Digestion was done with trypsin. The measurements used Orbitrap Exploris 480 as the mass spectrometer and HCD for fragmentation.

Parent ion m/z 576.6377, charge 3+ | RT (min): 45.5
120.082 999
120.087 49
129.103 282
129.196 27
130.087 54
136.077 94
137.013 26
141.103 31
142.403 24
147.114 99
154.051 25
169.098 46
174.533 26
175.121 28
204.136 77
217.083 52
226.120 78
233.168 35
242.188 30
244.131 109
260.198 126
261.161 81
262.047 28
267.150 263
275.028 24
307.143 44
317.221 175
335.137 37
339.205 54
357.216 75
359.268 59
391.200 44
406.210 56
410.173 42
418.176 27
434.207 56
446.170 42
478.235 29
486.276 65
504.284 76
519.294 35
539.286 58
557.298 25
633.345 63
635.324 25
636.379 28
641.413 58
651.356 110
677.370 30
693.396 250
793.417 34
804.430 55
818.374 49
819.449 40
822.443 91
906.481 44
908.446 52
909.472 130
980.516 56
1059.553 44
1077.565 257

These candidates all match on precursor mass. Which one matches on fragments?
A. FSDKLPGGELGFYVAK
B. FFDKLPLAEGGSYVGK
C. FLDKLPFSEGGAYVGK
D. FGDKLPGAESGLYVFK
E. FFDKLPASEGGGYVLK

Option E: FFDKLPASEGGGYVLK. Matched ions (b and y): 3 for A, 8 for B, 8 for C, 1 for D and 14 for E.

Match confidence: 99%
Fragment annotation: 147.11 y1, 260.20 y2, 359.27 y3, 636.38 y6, 693.40 y7, 822.44 y8, 909.47 y9, 980.52 y10, 1077.57 y11, 539.29 y11++, 410.17 b3, 651.36 b5, 819.45 b7, 906.48 b8, 129.10 y1-H2O, 130.09 y1-NH3, 242.19 y2-H2O, 804.43 y8-H2O, 1059.55 y11-H2O, 633.35 b5-H2O, 267.15 a2, 141.10 int(PA-CO), 169.10 int(PA), 217.08 int(SE), 244.13 int(DK), 335.14 int(GGGY), 357.22 int(DKL), 391.20 int(FDK), 504.28 int(FDKL), 120.08 imm. F, 136.08 imm. Y